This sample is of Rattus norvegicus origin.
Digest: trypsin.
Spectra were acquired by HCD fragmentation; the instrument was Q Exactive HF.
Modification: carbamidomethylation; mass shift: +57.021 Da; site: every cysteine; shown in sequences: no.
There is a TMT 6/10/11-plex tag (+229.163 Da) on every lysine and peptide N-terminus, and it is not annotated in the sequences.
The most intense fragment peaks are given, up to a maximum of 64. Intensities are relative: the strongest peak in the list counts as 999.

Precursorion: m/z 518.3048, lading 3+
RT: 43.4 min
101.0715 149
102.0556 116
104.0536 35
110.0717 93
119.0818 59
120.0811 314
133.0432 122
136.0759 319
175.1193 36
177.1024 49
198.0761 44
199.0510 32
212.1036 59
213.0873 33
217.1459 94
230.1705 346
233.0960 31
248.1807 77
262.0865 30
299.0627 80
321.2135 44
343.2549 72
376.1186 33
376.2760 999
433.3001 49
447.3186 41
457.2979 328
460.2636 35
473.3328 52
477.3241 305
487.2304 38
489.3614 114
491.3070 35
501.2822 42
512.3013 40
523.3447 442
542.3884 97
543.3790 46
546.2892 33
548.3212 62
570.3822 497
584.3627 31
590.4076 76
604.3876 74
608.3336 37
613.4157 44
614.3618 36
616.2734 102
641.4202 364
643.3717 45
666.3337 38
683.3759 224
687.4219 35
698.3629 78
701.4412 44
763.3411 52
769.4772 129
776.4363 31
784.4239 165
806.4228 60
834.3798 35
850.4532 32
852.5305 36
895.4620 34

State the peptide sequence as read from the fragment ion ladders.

Neutral precursor mass: 1551.893 Da, from m/z 518.3048 at charge 3+.

The y-ion series, read from the C-terminus, with a start of 19.018 (water plus a proton):
y1 376.2760: +357.2582 = K(+229.16)
y2 523.3447: +147.0687 = F
y3 683.3759: +160.0312 = C(+57.02)
y4 784.4239: +101.0480 = T
How far from the last y ion to MH+? 768.48 = a stretch of undetermined residues

b ions, from the N-terminus, starting at a proton (1.007):
b1 343.2549: +342.2476 = L/I with the terminal +229.16
b2 457.2979: +114.0430 = N
b3 570.3822: +113.0843 = L/I
b4 641.4202: +71.0380 = A
b5 769.4772: +128.0570 = Q

The assignment is LNLAQTCFK, and calculation gives its mass as 1551.885 Da. The steps do not tell L from I, so the letters chosen there are not shown by the ladders.

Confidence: firm, 99%
Fragment annotation:
ion	m/z
immonium Q	101.0715
immonium F	120.0811
immonium C(cam)	133.0432
tag ion	230.1705
int(TC)	262.0865
b1	343.2549
y1	376.2760
b2	457.2979
precursor-H2O+++	512.3013
y2	523.3447
a3	542.3884
b3	570.3822
b4	641.4202
y3	683.3759
b5	769.4772
y4	784.4239
y5-NH3	895.4620